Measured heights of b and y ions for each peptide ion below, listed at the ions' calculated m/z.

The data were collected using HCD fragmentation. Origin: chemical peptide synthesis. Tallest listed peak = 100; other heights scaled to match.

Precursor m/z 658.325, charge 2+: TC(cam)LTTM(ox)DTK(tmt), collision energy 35
262.0856 (100) [b2]
370.1965 (5) [y4^2]
375.1697 (30) [b3]
376.2757 (32) [y1]
420.7204 (12) [y5^2]
471.2442 (4) [y6^2]
476.2173 (9) [b4]
477.3234 (54) [y2]
527.7863 (4) [y7^2]
592.3503 (56) [y3]
739.3857 (32) [y4]
840.4334 (32) [y5]
941.4811 (33) [y6]
1054.5652 (12) [y7]

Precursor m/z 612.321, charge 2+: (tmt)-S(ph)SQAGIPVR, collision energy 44
175.1190 (100) [y1]
274.1874 (3) [y2]
371.2401 (39) [y3]
397.1686 (8) [b1]
484.3242 (4) [y4]
541.3456 (11) [y5]
612.2592 (3) [b3]
612.3828 (10) [y6]
683.2963 (3) [b4]
740.3177 (8) [b5]
740.4413 (4) [y7]
827.4734 (9) [y8]
853.4018 (3) [b6]

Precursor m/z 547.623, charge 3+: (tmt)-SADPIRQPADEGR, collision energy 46
175.1190 (20) [y1]
181.0951 (1) [y3^2]
232.1404 (35) [y2]
317.2022 (13) [b1]
361.1830 (47) [y3]
388.2393 (18) [b2]
435.2558 (4) [b6^2]
464.7334 (2) [y8^2]
476.2100 (5) [y4]
499.2850 (3) [b7^2]
503.2663 (100) [b3]
521.2755 (1) [y9^2]
547.2471 (6) [y5]
569.8018 (22) [y10^2]
600.3190 (10) [b4]
640.8434 (5) [b10^2]
644.2998 (26) [y6]
713.4031 (4) [b5]
772.3584 (5) [y7]

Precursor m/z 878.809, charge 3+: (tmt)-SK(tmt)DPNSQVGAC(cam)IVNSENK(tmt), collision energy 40
317.2022 (7) [b1]
376.2757 (44) [y1]
395.2472 (100) [b3^2]
490.3187 (23) [y2]
500.7950 (18) [b5^2]
544.3110 (20) [b6^2]
608.3403 (54) [b7^2]
619.3613 (11) [y3]
657.8745 (13) [b8^2]
686.3853 (30) [b9^2]
706.3933 (22) [y4]
721.9038 (16) [b10^2]
789.4871 (50) [b3]
801.9191 (10) [b11^2]
820.4362 (33) [y5]
919.5046 (25) [y6]
1000.5828 (5) [b5]
1032.5887 (7) [y7]
1087.6147 (5) [b6]
1192.6194 (4) [y8]
1215.6733 (8) [b7]
1320.6779 (6) [y10]

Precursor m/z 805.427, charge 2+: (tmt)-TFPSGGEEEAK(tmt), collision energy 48
331.2179 (100) [b1]
376.2757 (29) [y1]
447.3128 (22) [y2]
478.2863 (22) [b2]
575.3391 (1) [b3]
576.3555 (8) [y3]
662.3711 (2) [b4]
705.3980 (4) [y4]
719.3926 (1) [b5]
776.4140 (2) [b6]
905.4566 (2) [b7]
948.4836 (2) [y7]
1034.4993 (1) [b8]
1035.5156 (3) [y8]
1132.5684 (2) [y9]

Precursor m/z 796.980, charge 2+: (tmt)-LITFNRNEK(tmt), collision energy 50
343.2543 (100) [b1]
376.2757 (20) [y1]
456.3383 (43) [b2]
505.3183 (5) [y2]
557.3860 (25) [b3]
619.3613 (9) [y3]
704.4544 (7) [b4]
775.4623 (2) [y4]
818.4974 (7) [b5]
1217.6840 (2) [b8]

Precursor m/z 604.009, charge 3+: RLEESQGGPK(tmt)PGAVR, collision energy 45
175.1190 (100) [y1]
274.1874 (8) [y2]
399.2350 (16) [b3]
402.2459 (7) [y4]
477.3083 (6) [y7^2]
499.2987 (44) [y5]
505.8191 (5) [y8^2]
528.2776 (22) [b4]
534.3298 (6) [y9^2]
615.3097 (16) [b5]
656.3646 (14) [b10^2]
733.4017 (7) [b12^2]
743.3682 (8) [b6]
800.3897 (6) [b7]
818.4544 (17) [b14^2]
827.4597 (25) [y14^2]
857.4112 (14) [b8]
954.4639 (20) [b9]

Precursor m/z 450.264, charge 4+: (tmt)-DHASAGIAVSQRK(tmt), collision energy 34
320.6662 (22) [b4^2]
330.7213 (3) [y3^2]
356.1848 (18) [b5^2]
374.2374 (8) [y4^2]
376.2757 (28) [y1]
384.6955 (40) [b6^2]
423.7716 (22) [y5^2]
441.2375 (40) [b7^2]
459.2901 (100) [y6^2]
474.9265 (10) [b12^3]
476.7561 (28) [b8^2]
515.8322 (37) [y7^2]
526.2903 (7) [b9^2]
544.3429 (70) [y8^2]
553.2932 (3) [b3]
579.8615 (32) [y9^2]
658.8960 (7) [y11^2]
768.3838 (5) [b6]
917.5730 (3) [y6]

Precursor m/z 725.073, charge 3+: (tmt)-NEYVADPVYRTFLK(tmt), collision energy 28
344.2131 (2) [b1]
376.2757 (3) [y1]
473.2557 (3) [b2]
489.3598 (2) [y2]
626.8844 (100) [y8^2]
636.3190 (2) [b3]
636.4282 (1) [y3]
718.8722 (1) [b10^2]
735.3875 (2) [b4]
737.4759 (2) [y4]
921.4515 (35) [b6]

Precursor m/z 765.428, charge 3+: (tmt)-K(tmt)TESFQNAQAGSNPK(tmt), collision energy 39
237.1679 (5) [y2^2]
294.2177 (2) [b1^2]
344.7415 (2) [b2^2]
376.2757 (17) [y1]
409.2628 (13) [b3^2]
452.7788 (16) [b4^2]
473.3285 (100) [y2]
526.3130 (16) [b5^2]
587.3714 (10) [y3]
590.3423 (50) [b6^2]
647.3638 (84) [b7^2]
674.4034 (14) [y4]
682.8824 (47) [b8^2]
688.4758 (2) [b2]
731.4249 (33) [y5]
746.9116 (21) [b9^2]
782.4302 (5) [b10^2]
802.4620 (30) [y6]
810.9409 (3) [b11^2]
817.5184 (6) [b3]
904.5504 (5) [b4]
911.4784 (1) [b13^2]
930.5206 (8) [y7]
1001.5577 (3) [y8]
1051.6188 (6) [b5]
1115.6007 (2) [y9]
1179.6774 (4) [b6]
1293.7203 (3) [b7]
1364.7574 (2) [b8]

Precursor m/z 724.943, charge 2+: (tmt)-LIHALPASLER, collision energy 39
175.1190 (38) [y1]
343.2543 (100) [b1]
389.2628 (14) [b5^2]
417.2456 (2) [y3]
437.7892 (2) [b6^2]
456.3383 (48) [b2]
473.3078 (4) [b7^2]
497.2774 (5) [y9^2]
504.2776 (3) [y4]
516.8238 (2) [b8^2]
593.3973 (33) [b3]
637.8871 (3) [b10^2]
664.4344 (36) [b4]
672.3675 (37) [y6]
777.5184 (27) [b5]
785.4516 (18) [y7]
856.4887 (33) [y8]
993.5476 (44) [y9]
1106.6317 (26) [y10]
1274.7670 (6) [b10]

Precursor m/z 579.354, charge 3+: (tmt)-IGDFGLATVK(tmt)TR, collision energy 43
175.1190 (49) [y1]
276.1666 (11) [y2]
317.2159 (3) [y3^2]
343.2543 (25) [b1]
366.7501 (5) [y4^2]
400.2757 (11) [b2]
417.2740 (6) [y5^2]
452.7925 (10) [y6^2]
509.3345 (4) [y7^2]
515.3027 (100) [b3]
537.8453 (9) [y8^2]
611.3795 (45) [y9^2]
633.4245 (8) [y3]
662.3711 (14) [b4]
668.8929 (4) [y10^2]
697.4037 (20) [y11^2]
719.3926 (72) [b5]
730.9475 (4) [b10^2]
732.4929 (8) [y4]
781.4713 (8) [b11^2]
832.4766 (17) [b6]
833.5406 (15) [y5]
903.5137 (9) [b7]
904.5778 (18) [y6]
1004.5614 (5) [b8]
1017.6618 (4) [y7]
1074.6832 (11) [y8]
1103.6299 (2) [b9]
1221.7517 (5) [y9]
1336.7786 (2) [y10]
1393.8000 (6) [y11]

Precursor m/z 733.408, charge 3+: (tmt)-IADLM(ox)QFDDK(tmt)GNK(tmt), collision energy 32
343.2543 (25) [b1]
376.2757 (10) [y1]
414.2914 (13) [b2]
452.8026 (100) [y4^2]
490.3187 (3) [y2]
510.3161 (84) [y5^2]
529.3184 (58) [b3]
547.3401 (15) [y3]
567.8296 (8) [y6^2]
641.3638 (10) [y7^2]
642.4024 (13) [b4]
705.3931 (10) [y8^2]
778.9108 (4) [y9^2]
789.4378 (3) [b5]
826.4419 (7) [b10^2]
835.4528 (25) [y10^2]
854.9526 (3) [b11^2]
892.9663 (7) [y11^2]
904.5980 (5) [y4]
911.9741 (6) [b12^2]
917.4964 (4) [b6]
928.4849 (15) [y12^2]
1019.6249 (4) [y5]
1064.5648 (2) [b7]
1134.6519 (4) [y6]
1179.5917 (11) [b8]
1281.7203 (3) [y7]
1294.6187 (10) [b9]
1822.9409 (3) [b12]

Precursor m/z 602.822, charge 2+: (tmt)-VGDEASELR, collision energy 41
175.1190 (88) [y1]
288.2030 (100) [y2]
329.2386 (22) [b1]
386.2601 (7) [b2]
417.2456 (4) [y3]
501.2870 (63) [b3]
504.2776 (4) [y4]
575.3148 (27) [y5]
630.3297 (46) [b4]
701.3668 (32) [b5]
704.3574 (55) [y6]
788.3987 (33) [b6]
819.3843 (4) [y7]
876.4058 (27) [y8]
917.4413 (33) [b7]